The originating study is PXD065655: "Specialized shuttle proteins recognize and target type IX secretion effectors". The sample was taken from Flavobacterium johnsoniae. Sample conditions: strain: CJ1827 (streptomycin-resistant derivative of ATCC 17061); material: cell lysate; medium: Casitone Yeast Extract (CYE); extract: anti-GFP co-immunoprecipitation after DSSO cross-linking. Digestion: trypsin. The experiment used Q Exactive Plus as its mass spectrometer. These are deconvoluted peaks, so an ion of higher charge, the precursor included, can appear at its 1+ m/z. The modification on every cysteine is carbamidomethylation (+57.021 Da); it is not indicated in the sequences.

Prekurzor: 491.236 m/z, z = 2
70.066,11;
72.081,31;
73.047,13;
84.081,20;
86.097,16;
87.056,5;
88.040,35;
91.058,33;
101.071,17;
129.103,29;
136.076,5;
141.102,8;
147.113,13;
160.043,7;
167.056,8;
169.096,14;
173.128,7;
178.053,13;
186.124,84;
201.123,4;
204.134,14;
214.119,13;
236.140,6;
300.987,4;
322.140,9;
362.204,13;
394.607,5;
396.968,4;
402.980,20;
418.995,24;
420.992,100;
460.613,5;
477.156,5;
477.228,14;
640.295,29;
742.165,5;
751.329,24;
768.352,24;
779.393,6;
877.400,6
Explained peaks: 147.113 (y1), 204.134 (y2), 362.204 (y4), 477.228 (y5), 640.295 (y6), 768.352 (y7), 214.119 (b2), 129.103 (y1-H2O), 751.329 (y7-NH3), 87.056 (a1), 186.124 (a2), 72.081 (V immonium), 84.081 (K-NH3 immonium), 88.040 (D immonium), 101.071 (Q immonium), 136.076 (Y immonium)
Leading candidate: NVQYDSAGK
Posterior probability: 0.99
PTMs: none; Formula: C41H64N12O16; Calculated mass: 980.4563 Da; Explained intensity: 53%; Cleavages seen: 6 of 8; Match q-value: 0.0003; Source protein: Outer membrane receptor for ferrienterochelin and colicins (SAMN05444388_108106, A0A1M5RDD6); Organism: Flavobacterium johnsoniae; Measured neutral mass: 980.457 Da; Order not shown by the fragments: N1-V2, S6-A7